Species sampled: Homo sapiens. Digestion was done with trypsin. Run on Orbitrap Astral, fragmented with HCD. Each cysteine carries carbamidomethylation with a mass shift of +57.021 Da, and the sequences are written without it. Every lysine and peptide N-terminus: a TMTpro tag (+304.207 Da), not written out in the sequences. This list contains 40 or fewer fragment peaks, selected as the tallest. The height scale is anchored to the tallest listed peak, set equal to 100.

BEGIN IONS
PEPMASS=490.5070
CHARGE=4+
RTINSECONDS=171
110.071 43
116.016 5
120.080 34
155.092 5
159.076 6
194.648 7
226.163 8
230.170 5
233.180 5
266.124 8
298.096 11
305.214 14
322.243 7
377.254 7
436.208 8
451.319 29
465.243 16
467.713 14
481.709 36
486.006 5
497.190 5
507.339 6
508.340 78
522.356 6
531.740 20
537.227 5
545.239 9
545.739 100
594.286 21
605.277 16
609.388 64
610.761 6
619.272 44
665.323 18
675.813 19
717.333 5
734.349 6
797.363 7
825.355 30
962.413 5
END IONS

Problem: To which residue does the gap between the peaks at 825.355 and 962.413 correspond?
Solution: Gap: 137.058 | Match: histidine (H) | Residue mass: 137.059

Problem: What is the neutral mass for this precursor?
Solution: A neutral mass of 1957.999 Da follows from (m/z − 1.00728) × 4.

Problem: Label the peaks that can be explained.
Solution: 451.319 (y1), 226.163 (y1++), 508.340 (y2), 609.388 (y3), 465.243 (b1), 594.286 (b2), 665.323 (b3), 825.355 (b4), 962.413 (b5), 481.709 (b5++), 545.739 (b6++), 619.272 (b7++), 675.813 (b8++), 537.227 (b6-NH3++), 610.761 (b7-NH3++), 717.333 (b9-H2O++), 797.363 (a4), 486.006 (parent-H2O++++), 159.076 (int(TG)), 266.124 (int(HQ)), 298.096 (int(CH)), 497.190 (int(ACHQ)), 110.071 (imm. H), 120.080 (imm. F), 305.214 (tag ion)

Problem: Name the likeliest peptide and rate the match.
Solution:
  CEACHQFITGK [99%]

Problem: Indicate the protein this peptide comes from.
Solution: Actin-binding LIM protein 1 (ABLIM1, O14639), residues 285 to 295.

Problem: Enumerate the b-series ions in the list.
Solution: b1, b2, b3, b4, b5, b6, b7 and b8.

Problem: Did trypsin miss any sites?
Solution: No.